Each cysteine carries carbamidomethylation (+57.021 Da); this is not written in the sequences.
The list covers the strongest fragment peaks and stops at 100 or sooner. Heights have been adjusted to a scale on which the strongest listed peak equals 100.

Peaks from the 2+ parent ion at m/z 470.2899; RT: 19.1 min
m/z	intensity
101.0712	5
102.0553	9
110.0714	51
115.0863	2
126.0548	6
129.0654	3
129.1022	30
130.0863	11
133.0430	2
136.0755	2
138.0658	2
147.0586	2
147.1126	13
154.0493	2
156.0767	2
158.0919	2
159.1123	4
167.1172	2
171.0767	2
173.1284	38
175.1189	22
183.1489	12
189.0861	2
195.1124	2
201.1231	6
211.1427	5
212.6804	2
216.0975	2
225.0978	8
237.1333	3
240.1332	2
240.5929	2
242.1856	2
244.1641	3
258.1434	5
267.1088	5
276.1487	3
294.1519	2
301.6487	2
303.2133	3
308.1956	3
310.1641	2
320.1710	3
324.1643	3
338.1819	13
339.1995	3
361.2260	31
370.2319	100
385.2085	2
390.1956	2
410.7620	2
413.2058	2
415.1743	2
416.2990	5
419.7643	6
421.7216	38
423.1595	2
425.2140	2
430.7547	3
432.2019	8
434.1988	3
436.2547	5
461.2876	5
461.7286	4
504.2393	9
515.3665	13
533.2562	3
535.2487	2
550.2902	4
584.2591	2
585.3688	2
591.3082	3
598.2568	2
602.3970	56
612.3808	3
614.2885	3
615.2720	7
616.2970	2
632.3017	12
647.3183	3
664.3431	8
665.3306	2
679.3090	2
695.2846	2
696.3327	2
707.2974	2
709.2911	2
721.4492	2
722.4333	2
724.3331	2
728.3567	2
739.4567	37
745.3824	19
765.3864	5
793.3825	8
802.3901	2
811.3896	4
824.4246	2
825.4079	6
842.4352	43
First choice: TVHSVIKR (0.99)
Modifications: none
Mass error: -1.0 ppm
Cleavages seen: 7 of 7
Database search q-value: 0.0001
Protein: N-acetylgalactosaminyltransferase 7 (Galnt7, Q80VA0)
Observed mass: 938.565 Da
Order not shown by the fragments: none
Peaks accounted for: y6++ = 370.23; y5 = 602.40; imm. H = 110.07; a2 = 173.13; y6 = 739.46; y6-H2O++ = 361.23; y1 = 175.12; y4 = 515.37; b3 = 338.18; HS internal = 225.10; y7++ = 419.76; b2 = 201.12; prec-H2O++ = 461.29; y3 = 416.30; y2 = 303.21; b3-H2O = 320.17; VH internal = 237.13; VHS internal = 324.16; y6-H2O = 721.45; y6-NH3 = 722.43; y1-NH3 = 158.09; y7-H2O++ = 410.76; IK internal = 242.19; b4 = 425.21; y5-NH3 = 585.37

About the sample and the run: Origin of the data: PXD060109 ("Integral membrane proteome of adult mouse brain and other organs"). Organism(s): Mus musculus. The sample: genotype: wild type; material: intestine; extract: integral membrane fraction (carbonate-extracted); time: adult. Proteins were cut into peptides with trypsin.